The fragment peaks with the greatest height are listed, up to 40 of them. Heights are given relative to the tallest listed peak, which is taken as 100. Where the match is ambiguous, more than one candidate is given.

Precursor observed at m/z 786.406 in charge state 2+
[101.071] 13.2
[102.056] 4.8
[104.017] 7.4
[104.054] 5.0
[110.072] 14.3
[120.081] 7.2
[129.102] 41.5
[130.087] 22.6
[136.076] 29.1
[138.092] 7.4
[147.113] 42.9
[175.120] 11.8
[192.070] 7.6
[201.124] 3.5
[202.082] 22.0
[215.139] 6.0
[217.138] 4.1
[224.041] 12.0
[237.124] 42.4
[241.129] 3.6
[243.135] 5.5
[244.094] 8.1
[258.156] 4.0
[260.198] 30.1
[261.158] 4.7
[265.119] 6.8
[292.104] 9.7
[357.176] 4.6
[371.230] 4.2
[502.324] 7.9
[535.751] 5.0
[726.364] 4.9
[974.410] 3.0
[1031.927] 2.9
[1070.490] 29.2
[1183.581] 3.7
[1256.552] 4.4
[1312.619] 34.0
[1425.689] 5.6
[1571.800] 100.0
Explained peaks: 147.113 [y1] | 260.198 [y2] | 502.324 [y4] | 258.156 [b2] | 726.364 [b6] | 1070.490 [b10] | 535.751 [b10++] | 1183.581 [b11] | 1312.619 [b12] | 1425.689 [b13] | 129.102 [y1-H2O] | 130.087 [y1-NH3] | 371.230 [y3-H2O] | 241.129 [b2-NH3] | 1571.800 [p] | 102.056 [imm E] | 120.081 [imm F] | 136.076 [imm Y]
Leading candidate: TRYSAFAGTDLELK, strong
Mods: none
Calculated monoisotopic mass: 1570.7991 Da
Cleavages seen: 6 of 13
Protein match: Uncharacterized isochorismatase family protein PncA (pncA, O32091)
Species: Bacillus subtilis
Residues the ladder does not order: T1-R2, Y3-F6, A7-D10

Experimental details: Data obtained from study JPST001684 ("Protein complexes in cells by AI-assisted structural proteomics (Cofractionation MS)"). Source organism: Bacillus subtilis subsp. subtilis str. 168. Experimental condition: strain: 168. Digestion enzyme: trypsin. Acquisition was done on Q Exactive.